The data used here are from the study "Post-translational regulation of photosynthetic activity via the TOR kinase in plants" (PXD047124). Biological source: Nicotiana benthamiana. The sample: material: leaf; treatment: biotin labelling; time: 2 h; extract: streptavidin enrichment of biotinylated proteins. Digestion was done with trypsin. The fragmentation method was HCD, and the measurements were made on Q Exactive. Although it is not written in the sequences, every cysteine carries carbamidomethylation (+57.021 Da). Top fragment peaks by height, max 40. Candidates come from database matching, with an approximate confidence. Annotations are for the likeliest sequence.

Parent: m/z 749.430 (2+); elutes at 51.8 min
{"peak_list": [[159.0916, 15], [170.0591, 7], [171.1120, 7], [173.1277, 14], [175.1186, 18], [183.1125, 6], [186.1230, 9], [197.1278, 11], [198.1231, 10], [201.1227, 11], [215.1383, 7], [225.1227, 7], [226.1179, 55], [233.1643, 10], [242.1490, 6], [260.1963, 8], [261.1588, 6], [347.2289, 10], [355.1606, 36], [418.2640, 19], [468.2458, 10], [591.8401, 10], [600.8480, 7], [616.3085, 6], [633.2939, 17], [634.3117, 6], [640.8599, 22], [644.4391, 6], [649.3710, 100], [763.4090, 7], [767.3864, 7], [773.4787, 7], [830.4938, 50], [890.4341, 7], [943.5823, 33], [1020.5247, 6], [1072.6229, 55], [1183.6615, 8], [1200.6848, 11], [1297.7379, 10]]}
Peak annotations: 260.20 y2, 347.23 y3, 418.26 y4, 644.44 y6, 773.48 y7, 830.49 y8, 943.58 y9, 1072.62 y10, 1200.68 y11, 600.85 y11++, 1297.74 y12, 649.37 y12++, 201.12 b2, 1183.66 y11-NH3, 591.84 y11-H2O++, 640.86 y12-NH3++, 183.11 b2-H2O, 173.13 a2, 171.11 int LG, 198.12 int PQ-CO, 226.12 int PQ, 355.16 int PQE, 468.25 int PQEL
Possible peptides:
1) LSPQELGELIASIK 99%
Modified residues: none; Monoisotopic mass: 1496.8450 Da; Intensity explained: 77%; Bonds covered: 10 of 13; Protein match: Glutamyl-tRNA(Gln) amidotransferase subunit B, chloroplastic/mitochondrial (LOC107806846, A0A1S4BCN1); Position in protein: 436-449